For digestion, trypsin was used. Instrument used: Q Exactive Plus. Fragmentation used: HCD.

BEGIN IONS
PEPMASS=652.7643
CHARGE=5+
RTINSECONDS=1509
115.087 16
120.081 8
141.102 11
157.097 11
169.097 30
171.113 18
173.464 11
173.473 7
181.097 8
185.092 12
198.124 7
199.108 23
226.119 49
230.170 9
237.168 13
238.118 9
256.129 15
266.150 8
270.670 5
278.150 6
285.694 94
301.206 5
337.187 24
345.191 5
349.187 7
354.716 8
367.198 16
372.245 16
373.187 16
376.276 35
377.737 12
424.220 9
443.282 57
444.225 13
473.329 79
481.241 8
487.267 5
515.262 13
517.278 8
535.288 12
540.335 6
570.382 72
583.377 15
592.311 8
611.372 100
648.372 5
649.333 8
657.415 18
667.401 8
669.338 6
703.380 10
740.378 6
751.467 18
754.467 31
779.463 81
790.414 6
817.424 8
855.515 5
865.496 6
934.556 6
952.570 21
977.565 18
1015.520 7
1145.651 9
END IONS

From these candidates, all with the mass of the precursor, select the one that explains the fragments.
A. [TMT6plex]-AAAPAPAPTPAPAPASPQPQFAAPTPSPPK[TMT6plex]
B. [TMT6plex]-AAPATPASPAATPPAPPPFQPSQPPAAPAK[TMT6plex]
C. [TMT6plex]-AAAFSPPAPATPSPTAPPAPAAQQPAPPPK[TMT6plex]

Answer: A

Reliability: 0.99
Fragment annotation: 120.081 immonium F; 141.102 internal AP-CO; 157.097 internal SP-CO; 169.097 internal AP; 171.113 internal PT-CO; 181.097 internal PT-H2O; 185.092 internal SP; 198.124 internal PQ-CO; 199.108 internal PT; 226.119 internal PQ; 230.170 cleaved tag; 237.168 y2^2+; 238.118 internal PAS-H2O; 256.129 internal PAS; 266.150 internal PAP; 285.694 y3^2+; 301.206 b1; 337.187 internal APAP; 367.198 internal PAPT; 372.245 b2; 373.187 internal PQF; 376.276 y1; 377.737 y5^2+; 424.220 internal PAPAS; 443.282 b3; 444.225 internal PQFA; 473.329 y2; 481.241 internal PASPQ; 515.262 internal PQFAA; 535.288 internal PAPAPT; 540.335 b4; 570.382 y3; 583.377 a5; 611.372 b5; 657.415 y4; 669.338 internal PQPQFA; 751.467 a7; 754.467 y5; 779.463 b7; 855.515 y6; 934.556 y7-H2O; 952.570 y7; 977.565 b9; 1145.651 b11